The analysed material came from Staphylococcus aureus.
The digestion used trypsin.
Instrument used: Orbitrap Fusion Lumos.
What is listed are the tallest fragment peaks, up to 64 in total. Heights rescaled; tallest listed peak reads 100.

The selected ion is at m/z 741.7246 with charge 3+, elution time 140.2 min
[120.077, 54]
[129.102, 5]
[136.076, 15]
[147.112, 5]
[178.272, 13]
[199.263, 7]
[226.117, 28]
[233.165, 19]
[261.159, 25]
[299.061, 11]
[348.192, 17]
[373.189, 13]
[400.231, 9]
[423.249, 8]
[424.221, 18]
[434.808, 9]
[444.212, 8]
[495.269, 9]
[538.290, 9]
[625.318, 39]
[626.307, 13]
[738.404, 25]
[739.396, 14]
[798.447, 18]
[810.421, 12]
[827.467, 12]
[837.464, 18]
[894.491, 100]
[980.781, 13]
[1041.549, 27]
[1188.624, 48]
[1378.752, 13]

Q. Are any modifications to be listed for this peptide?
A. Nope.

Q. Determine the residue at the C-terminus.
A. K, that is, lysine.

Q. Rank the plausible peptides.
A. LFYLAMAPQFFGVISDYLK 0.99

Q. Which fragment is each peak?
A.
y8	894.491
y10	1188.624
y5	625.318
PQ internal	226.117
y9	1041.549
b2	261.159
y6	738.404
a2	233.165
b3	424.221
y7	837.464
YLA internal	348.192
immonium Y	136.076
b6	739.396
PQF internal	373.189
b7	810.421
y4	538.290
y1-H2O	129.102
y1	147.112